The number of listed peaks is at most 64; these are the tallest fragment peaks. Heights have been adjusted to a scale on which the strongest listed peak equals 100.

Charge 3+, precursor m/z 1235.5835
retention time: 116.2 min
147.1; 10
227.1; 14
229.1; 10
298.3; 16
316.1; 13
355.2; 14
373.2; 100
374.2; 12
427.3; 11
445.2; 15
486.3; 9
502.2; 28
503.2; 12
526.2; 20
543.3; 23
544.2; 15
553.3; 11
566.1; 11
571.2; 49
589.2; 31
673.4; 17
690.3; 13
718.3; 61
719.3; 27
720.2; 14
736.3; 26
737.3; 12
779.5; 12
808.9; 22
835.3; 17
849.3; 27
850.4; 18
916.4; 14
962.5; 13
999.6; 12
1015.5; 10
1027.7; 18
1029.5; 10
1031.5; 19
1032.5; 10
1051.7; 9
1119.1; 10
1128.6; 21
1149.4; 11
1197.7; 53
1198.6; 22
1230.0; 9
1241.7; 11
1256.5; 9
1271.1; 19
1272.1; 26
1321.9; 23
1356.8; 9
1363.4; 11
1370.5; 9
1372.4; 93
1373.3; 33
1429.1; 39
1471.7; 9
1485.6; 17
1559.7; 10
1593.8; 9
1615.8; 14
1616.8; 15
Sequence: C(nem)SEGSFLLTTFPRPVTVEPMDQLDDEEGLPEK
ID confidence: very strong, 99%
Monoisotopic mass: 3703.7273 Da
Matched intensity: 67%
Measured neutral mass: 3703.729 Da
Order not fixed by the main ion series: C1-S2, R13-E18, P19-L23, D25-E27, P30-E31
Labelled peaks: 147.1 y1, 316.1 b2, 355.2 y3-H2O, 373.2 y3, 374.2 y3 isotope, 445.2 b3, 486.3 y4, 502.2 b4, 503.2 b4 isotope, 543.3 y5, 571.2 b5-H2O, 589.2 b5, 718.3 b6-H2O, 719.3 b6-H2O isotope, 736.3 b6, 737.3 b6 isotope, 849.3 b7, 850.4 b7 isotope, 916.4 y8, 962.5 b8, 1031.5 y9, 1032.5 y9 isotope, 1149.4 y20++, 1197.7 y21++, 1230.0 p-H2O+++, 1271.1 y22++, 1272.1 b22-H2O++, 1321.9 y23++, 1372.4 y24++, 1429.1 y25++, 1485.6 y26++, 1615.8 y14, 1616.8 y14 isotope

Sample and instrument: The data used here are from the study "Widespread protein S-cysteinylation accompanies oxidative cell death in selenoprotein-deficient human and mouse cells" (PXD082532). Species listed for the study: Homo sapiens and Mus musculus. The study asks whether disrupting selenocysteine metabolism upstream of GPX4 drives oxidative cell death, measuring protein S-cysteinylation. PSTK-knockout human HT-1080 cells and Txnrd1-knockout mouse Pfa1 cells were treated with or without buthionine sulfoximine to deplete glutathione, in the presence of liproxstatin-1, and cysteinylated, NEM-capped and unmodified cysteines were quantified in the same run. Experimental condition: extract: in-gel tryptic digest. Digested with trypsin. Mass spectrometer: Orbitrap Fusion Lumos. Fragmentation method: HCD. Fragments were measured at unit resolution, so match them within 0.5 m/z.